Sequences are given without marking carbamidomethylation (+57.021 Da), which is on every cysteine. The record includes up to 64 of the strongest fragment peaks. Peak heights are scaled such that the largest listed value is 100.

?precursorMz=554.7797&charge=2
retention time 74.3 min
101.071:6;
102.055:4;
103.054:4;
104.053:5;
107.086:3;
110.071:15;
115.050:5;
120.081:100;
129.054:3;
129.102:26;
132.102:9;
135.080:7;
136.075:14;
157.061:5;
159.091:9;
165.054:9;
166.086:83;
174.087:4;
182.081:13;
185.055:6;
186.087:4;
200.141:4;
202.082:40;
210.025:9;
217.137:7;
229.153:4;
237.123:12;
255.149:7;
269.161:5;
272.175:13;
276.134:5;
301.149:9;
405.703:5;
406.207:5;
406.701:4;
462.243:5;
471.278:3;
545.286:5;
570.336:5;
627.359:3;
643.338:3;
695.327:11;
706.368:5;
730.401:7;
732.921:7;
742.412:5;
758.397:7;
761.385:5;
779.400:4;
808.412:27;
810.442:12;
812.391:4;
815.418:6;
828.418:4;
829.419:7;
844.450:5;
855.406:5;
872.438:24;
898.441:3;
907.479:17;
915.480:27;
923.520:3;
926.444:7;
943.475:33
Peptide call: SNVLRGMGGAF
Posterior probability: 99%
Precursor mass error: -4.2 ppm | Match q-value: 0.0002 | Observed mass: 1107.545 Da
Labelled peaks: 104.05 [imm(M)], 115.05 [int(GG)], 120.08 [imm(F)], 166.09 [y1], 174.09 [a2], 185.06 [b2-17], 186.09 [int(GGA)], 202.08 [b2], 237.12 [y2], 276.13 [y3-18], 301.15 [b3], 570.34 [b5], 627.36 [b6], 695.33 [y7], 730.40 [a7], 758.40 [b7], 808.41 [y8], 815.42 [b8], 855.41 [b9-17], 872.44 [b9], 907.48 [y9], 915.48 [a10], 926.44 [b10-17], 943.48 [b10]

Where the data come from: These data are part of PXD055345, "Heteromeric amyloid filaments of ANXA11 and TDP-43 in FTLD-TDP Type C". The biological material was derived from Homo sapiens. Sample conditions: material: prefrontal cortex, sarkosyl-insoluble filament extract; clinical group: FTLD-TDP type C; extract: sarkosyl-insoluble, chymotrypsin digest; fraction: 4. Digestion enzyme: chymotrypsin. The mass spectrometer used was Q Exactive Plus, with HCD as the fragmentation method.